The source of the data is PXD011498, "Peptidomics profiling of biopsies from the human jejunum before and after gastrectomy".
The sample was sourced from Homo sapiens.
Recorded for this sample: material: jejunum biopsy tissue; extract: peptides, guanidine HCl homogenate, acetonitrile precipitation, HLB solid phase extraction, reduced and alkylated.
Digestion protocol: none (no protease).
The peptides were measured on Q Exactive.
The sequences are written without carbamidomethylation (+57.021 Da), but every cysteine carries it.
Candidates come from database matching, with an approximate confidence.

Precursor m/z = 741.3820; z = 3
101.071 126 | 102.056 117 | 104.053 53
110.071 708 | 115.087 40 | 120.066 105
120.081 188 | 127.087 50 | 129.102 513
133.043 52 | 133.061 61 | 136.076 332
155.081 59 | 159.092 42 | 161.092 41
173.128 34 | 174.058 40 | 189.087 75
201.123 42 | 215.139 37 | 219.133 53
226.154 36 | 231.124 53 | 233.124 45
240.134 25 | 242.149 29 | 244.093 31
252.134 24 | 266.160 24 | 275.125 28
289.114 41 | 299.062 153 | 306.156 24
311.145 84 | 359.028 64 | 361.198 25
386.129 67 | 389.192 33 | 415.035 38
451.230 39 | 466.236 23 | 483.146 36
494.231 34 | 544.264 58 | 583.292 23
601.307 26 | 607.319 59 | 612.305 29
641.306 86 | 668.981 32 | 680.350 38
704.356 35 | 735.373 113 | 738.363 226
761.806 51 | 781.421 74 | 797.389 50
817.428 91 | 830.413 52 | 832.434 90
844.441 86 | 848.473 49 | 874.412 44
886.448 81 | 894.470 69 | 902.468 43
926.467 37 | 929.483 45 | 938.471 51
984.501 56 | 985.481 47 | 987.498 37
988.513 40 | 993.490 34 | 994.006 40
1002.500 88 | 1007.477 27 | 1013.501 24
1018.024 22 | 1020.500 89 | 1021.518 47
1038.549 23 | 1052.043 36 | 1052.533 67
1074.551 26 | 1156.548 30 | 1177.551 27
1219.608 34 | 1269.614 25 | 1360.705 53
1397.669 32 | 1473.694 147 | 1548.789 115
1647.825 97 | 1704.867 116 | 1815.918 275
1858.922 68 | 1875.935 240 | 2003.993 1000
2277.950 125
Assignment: STPAHIQIGDIQMRPTEQVT, confident, 99%
Modified residues: none | Molecular formula: C94H156N28O32S | Precursor error: +3.6 ppm | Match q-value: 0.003 | Protein: Dehydrogenase/reductase SDR family member 11 (DHRS11, Q6UWP2) | Protein positions: 241-260 | Observed mass: 2221.124 Da | Order not fixed by the main ion series: S1-T2, P3-H5, I8-D10, I11-R14, P15-E17
Fragment matches: {"immonium Q": 101.071, "y1-H2O": 102.056, "immonium M": 104.053, "immonium H": 110.071, "y1": 120.066, "a2": 161.092, "b2": 189.087, "y2-H2O": 201.123, "y2": 219.133, "internal PAH": 306.156, "b5": 494.231, "b6": 607.319, "b7": 735.373, "b17++": 938.471, "b18-H2O++": 993.490, "b18++": 1002.500, "b10": 1020.500, "b19++": 1052.043, "b14": 1548.789, "b17-NH3": 1858.922, "b17": 1875.935, "b18": 2003.993}